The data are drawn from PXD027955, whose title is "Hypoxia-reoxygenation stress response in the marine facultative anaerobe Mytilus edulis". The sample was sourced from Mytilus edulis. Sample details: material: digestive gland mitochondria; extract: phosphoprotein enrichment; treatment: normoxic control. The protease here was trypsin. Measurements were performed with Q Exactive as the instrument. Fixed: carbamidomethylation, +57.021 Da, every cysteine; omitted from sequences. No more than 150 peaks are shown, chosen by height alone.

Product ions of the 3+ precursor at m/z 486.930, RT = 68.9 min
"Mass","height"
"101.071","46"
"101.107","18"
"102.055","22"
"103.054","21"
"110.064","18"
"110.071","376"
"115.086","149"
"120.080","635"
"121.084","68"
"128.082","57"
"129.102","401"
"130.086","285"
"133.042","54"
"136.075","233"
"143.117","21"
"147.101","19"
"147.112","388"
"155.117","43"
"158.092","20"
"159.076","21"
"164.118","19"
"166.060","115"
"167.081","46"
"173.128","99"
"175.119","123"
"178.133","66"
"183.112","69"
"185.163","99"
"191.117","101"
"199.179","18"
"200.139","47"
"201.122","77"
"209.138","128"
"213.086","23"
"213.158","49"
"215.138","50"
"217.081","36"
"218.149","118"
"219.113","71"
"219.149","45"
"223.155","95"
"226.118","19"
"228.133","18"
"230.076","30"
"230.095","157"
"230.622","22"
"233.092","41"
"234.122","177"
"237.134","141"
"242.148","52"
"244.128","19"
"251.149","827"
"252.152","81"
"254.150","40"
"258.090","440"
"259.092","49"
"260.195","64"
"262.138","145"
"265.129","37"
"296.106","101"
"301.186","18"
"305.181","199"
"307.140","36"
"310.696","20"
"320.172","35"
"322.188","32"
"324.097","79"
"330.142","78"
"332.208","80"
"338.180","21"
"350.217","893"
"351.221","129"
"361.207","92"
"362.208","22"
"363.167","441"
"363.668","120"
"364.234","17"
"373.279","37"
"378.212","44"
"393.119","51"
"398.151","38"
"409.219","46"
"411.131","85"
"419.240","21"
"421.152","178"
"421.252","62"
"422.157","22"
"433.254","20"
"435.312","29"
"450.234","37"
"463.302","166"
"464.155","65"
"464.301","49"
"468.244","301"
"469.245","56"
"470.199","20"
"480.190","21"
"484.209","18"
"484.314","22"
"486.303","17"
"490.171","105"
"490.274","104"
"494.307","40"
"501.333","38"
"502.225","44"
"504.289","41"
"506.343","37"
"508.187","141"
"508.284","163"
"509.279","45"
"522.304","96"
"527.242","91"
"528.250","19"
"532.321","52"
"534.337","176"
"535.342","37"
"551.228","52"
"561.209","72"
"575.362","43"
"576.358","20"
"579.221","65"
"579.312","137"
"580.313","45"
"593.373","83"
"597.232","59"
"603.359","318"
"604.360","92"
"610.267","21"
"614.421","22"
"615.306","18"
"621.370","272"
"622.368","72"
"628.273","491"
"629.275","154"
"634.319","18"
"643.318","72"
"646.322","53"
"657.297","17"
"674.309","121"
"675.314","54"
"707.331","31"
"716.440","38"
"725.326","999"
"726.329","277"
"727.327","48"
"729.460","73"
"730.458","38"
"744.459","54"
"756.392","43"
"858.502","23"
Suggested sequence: LHVIASLPCYSAK (almost certain)
Molecular formula: C66H107N17O18S
Theoretical neutral mass: 1457.7701 Da
Intensity explained: 66%
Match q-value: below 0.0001
Protein: Fe-S oxidoreductase (MEDL_30065, A0A8S3SE58)
Species: Mytilus edulis
Neutral mass: 1457.768 Da
Order taken from the database: L1-H2
Peak annotations: y1 = 147.112; y2 = 218.149; y3 = 305.181; y4 = 468.244; y5 = 628.273; y6 = 725.326; y6^2 = 363.167; b2 = 251.149; b3 = 350.217; b4 = 463.302; b5 = 534.337; b6 = 621.370; y1-H2O = 129.102; y1-NH3 = 130.086; y2-H2O = 200.139; y2-NH3 = 201.122; y4-H2O = 450.234; y5-H2O = 610.267; b3-H2O = 332.208; b6-H2O = 603.359; b7-H2O = 716.440; a2 = 223.155; a5 = 506.343; a6 = 593.373; internal AS = 159.076; internal VI-CO = 185.163; internal HV-CO = 209.138; internal VI = 213.158; internal PC-CO = 230.095; internal HV = 237.134; internal PC = 258.090; internal CY-CO = 296.106; internal CY = 324.097; internal CYS-H2O = 393.119; internal CYS = 411.131; internal PCY = 421.152; internal HVIA = 421.252; internal PCYS = 508.187; internal PCYSA = 579.221; imm(K) = 101.107; imm(H) = 110.071; imm(C(cam)) = 133.042; imm(Y) = 136.075; b2+i = 252.152; internal PC+i = 259.092; b3+i = 351.221; y6^2+i = 363.668; internal PCY+i = 422.157; b4+i = 464.301; y4+i = 469.245; b5+i = 535.342; b6-H2O+i = 604.360; b6+i = 622.368; y5+i = 629.275; y6+i = 726.329; y6+2i = 727.327